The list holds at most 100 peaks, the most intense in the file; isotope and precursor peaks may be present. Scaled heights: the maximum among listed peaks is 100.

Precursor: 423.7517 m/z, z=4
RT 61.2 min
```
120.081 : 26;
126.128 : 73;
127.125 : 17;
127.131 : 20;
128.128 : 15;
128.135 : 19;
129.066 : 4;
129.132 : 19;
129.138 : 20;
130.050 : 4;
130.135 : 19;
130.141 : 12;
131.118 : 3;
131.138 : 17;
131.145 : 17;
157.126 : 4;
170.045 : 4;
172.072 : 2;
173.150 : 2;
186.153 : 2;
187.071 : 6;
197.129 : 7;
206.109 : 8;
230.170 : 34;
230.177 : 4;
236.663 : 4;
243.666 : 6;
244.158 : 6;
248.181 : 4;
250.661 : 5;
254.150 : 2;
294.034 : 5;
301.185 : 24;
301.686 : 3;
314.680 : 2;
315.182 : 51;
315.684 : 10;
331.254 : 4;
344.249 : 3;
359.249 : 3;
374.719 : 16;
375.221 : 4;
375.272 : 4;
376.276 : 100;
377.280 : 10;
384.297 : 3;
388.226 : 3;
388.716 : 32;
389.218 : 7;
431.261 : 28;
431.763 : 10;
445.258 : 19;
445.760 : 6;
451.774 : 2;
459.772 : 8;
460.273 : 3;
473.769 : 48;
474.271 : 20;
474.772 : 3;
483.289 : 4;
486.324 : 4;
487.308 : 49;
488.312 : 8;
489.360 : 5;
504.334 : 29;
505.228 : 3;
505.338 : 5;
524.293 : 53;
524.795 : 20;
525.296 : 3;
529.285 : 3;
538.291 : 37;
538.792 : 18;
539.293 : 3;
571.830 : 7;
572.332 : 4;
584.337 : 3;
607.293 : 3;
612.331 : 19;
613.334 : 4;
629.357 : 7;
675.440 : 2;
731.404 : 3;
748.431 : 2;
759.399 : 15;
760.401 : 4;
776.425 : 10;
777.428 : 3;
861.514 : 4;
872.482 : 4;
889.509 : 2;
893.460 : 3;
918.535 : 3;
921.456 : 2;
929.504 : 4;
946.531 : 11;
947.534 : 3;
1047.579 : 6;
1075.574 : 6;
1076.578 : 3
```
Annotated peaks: 120.081 immonium F, 126.128 tag reporter, 127.125 tag reporter, 127.131 tag reporter, 128.128 tag reporter, 128.135 tag reporter, 129.132 tag reporter, 129.138 tag reporter, 130.135 tag reporter, 130.141 tag reporter, 131.138 tag reporter, 131.145 tag reporter, 187.071 int GE, 230.170 cleaved tag, 244.158 y2-NH3^2, 250.661 b2^2, 315.182 b3^2, 315.684 b3^2 13C, 359.249 y1-NH3, 376.276 y1, 377.280 y1 13C, 388.716 b4^2, 389.218 b4^2 13C, 445.258 b5^2, 445.760 b5^2 13C, 473.769 b6^2, 474.271 b6^2 13C, 474.772 b6^2 13C2, 483.289 b2-NH3, 486.324 y2-H2O, 487.308 y2-NH3, 488.312 y2-NH3 13C, 504.334 y2, 505.338 y2 13C, 529.285 b7-H2O^2, 538.291 b7^2, 538.792 b7^2 13C, 539.293 b7^2 13C2, 612.331 b3-NH3, 613.334 b3-NH3 13C, 629.357 b3, 748.431 a4, 759.399 b4-NH3, 760.401 b4-NH3 13C, 776.425 b4, 777.428 b4 13C, 861.514 a5, 872.482 b5-NH3, 889.509 b5, 918.535 a6, 929.504 b6-NH3, 946.531 b6, 947.534 b6 13C, 1047.579 a7, 1075.574 b7, 1076.578 b7 13C
Putative IDs:
- (tmt)-RNEFLGELQK(tmt), very strong, 99%
Modified residues: a TMT 6/10/11-plex tag on the N-terminus and a TMT 6/10/11-plex tag on K10; Molecular formula: C70[13C]8H128N18[15N]2O21; Calculated mass: 1690.9772 Da; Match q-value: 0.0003; Observed mass: 1690.978 Da; Residues whose order the peaks leave open: R1-N2

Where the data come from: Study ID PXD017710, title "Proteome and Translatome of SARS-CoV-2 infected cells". The sample was prepared from Homo sapiens. Conditions of this sample: run type: fraction series; material: cells; fraction: 5. The peptides result from digestion with trypsin. Instrument and fragmentation method: Q Exactive HF, HCD.